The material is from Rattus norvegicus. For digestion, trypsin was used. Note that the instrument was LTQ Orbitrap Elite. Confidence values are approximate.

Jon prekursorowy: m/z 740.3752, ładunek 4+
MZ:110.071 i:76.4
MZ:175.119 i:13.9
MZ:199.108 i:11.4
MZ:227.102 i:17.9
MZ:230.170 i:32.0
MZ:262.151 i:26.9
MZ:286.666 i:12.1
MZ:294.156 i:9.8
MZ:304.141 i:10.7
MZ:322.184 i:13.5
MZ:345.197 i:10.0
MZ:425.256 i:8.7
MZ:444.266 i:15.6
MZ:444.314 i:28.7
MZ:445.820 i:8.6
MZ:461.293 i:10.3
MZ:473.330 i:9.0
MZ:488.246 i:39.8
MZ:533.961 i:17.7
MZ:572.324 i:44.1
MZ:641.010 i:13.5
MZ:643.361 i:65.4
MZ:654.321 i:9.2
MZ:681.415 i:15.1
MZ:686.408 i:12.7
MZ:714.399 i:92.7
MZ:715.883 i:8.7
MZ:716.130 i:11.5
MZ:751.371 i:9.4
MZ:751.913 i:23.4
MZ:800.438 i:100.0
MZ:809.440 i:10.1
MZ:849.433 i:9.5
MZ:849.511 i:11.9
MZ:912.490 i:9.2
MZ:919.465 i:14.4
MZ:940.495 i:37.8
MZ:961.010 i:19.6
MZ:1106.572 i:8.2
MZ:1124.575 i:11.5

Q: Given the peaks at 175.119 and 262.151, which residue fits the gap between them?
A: The interval measures 87.032 and matches serine (S), residue mass 87.032.

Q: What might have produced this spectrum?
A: (tmt)-DVQAAPEPSHPPK(tmt)EPAPPS(ph)PESR (99%)

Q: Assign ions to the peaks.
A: imm(H) at 110.071, y(1) at 175.119, PE-28 internal at 199.108, PE internal at 227.102, tag ion at 230.170, y(2) at 262.151, b(1) at 345.197, b(2) at 444.266, y(4) at 488.246, b(3) at 572.324, b(4) at 643.361, y(6)-98 at 654.321, PPK(tmt)E internal at 681.415, a(5) at 686.408, b(5) at 714.399, prec-98^4 at 715.883, prec-98^4 13C at 716.130, y(7)-98 at 751.371, y(12)-98^2 at 751.913, y(13)-98^2 at 800.438, y(13)^2 at 849.433, y(15)-98^2 at 912.490, y(9)-98 at 919.465, b(7) at 940.495, y(16)-98^2 at 961.010, b(9)-18 at 1106.572, b(9) at 1124.575